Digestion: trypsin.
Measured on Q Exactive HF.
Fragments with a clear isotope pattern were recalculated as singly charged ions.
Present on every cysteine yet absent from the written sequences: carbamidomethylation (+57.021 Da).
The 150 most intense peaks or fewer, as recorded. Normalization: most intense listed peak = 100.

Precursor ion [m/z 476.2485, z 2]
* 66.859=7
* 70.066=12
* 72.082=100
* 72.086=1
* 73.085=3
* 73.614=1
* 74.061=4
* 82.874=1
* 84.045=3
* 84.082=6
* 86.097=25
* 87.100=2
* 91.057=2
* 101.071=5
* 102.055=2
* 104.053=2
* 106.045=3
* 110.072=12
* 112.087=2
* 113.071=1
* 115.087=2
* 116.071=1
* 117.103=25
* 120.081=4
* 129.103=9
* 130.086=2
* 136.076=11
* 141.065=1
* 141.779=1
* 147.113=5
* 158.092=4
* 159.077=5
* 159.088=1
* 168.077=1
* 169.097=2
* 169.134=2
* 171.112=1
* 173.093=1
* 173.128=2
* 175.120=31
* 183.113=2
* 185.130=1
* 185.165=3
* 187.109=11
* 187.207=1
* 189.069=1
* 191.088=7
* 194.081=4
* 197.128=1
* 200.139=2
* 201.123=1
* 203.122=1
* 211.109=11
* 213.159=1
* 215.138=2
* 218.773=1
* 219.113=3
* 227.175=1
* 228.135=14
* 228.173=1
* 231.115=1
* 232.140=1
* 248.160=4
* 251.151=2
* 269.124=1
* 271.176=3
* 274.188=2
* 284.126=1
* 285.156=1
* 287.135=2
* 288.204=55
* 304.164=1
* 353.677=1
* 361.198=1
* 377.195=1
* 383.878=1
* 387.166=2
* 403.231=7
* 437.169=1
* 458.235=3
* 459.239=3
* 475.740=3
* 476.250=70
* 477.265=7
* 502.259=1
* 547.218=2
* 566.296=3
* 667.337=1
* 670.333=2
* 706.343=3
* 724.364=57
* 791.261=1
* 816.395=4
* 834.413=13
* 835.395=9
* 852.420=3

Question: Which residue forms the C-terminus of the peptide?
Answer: Residue: arginine (R).

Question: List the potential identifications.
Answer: VQGTYDLR
Probability correct: 99%
Could also be: none in contention

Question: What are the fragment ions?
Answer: 72.082 Imm-V, 476.250 prec++, 724.364 y6, 288.204 y2, 175.120 y1, 86.097 Imm-L/I, 228.135 b2, 834.413 y7-H2O, 211.109 b2-NH3, 136.076 Imm-Y, 835.395 y7-NH3, 403.231 y3, 101.071 Imm-Q, 159.077 internal GT, 74.061 Imm-T, 158.092 y1-NH3, 852.420 y7, 84.045 Imm-Q-NH3, 566.296 y4, 73.085 Imm-V 13C, 271.176 y2-NH3, 112.087 Imm-R-NH3, 200.139 a2, 287.135 internal QGT, 87.100 Imm-L/I 13C, 141.065 internal GT-H2O, 437.169 internal GTYD, 353.677 y6-H2O++, 285.156 b3, 269.124 internal QGT-H2O, 667.337 y5

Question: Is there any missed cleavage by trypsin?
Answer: None.